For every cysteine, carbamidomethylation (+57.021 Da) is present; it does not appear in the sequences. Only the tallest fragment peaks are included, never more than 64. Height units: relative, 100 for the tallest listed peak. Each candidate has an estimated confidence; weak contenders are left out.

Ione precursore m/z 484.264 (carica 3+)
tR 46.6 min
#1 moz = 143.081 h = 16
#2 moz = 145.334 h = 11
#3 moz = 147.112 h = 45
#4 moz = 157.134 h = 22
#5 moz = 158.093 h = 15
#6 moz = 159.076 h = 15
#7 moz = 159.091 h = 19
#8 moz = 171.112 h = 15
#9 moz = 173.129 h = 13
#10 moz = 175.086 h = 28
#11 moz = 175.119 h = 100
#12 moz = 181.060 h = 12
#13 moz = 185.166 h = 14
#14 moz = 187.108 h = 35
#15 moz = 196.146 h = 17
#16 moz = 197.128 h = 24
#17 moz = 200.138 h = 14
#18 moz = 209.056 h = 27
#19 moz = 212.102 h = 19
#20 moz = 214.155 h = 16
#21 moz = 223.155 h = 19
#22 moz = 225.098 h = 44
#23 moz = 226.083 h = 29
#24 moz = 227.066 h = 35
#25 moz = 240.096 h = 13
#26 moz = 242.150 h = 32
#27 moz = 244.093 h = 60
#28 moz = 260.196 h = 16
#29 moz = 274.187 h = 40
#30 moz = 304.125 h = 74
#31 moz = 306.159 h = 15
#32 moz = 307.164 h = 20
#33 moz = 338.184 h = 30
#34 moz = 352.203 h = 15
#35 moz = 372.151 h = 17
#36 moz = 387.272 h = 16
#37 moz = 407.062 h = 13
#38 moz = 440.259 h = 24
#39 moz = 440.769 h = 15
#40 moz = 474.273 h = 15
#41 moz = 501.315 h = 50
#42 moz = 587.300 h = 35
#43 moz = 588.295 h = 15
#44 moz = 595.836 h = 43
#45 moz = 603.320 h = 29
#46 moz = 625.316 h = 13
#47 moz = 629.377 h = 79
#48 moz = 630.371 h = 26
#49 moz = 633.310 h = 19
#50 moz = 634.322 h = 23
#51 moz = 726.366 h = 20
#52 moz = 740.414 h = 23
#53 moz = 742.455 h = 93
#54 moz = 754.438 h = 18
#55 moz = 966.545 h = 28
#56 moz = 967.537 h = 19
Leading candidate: DQQLSHLQNLVR
Match probability: 0.99
Alternatives: nothing close
Share of listed intensity explained: 48% | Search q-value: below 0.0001 | Neutral mass: 1449.770 Da
Labelled peaks:
mz,ion
158.09,y1-NH3
175.12,y1
214.16,internal QL-CO
225.10,internal SH
226.08,b2-H2O
227.07,b2-NH3
242.15,internal QL
244.09,b2
274.19,y2
338.18,internal LSH
372.15,b3
387.27,y3
440.26,y7++
501.32,y4
595.84,y10-NH3++
629.38,y5
742.46,y6
966.55,y8

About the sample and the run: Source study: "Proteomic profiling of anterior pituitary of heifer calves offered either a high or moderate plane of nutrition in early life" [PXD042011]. The sample under study is from Bos taurus. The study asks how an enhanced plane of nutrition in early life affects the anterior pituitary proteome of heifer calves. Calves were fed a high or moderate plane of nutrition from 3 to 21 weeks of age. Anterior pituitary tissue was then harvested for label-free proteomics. Recorded for this sample: material: anterior pituitary; time: 21 weeks of age. Digestion protease: trypsin. Precursors were fragmented using HCD; instrument: Q Exactive HF.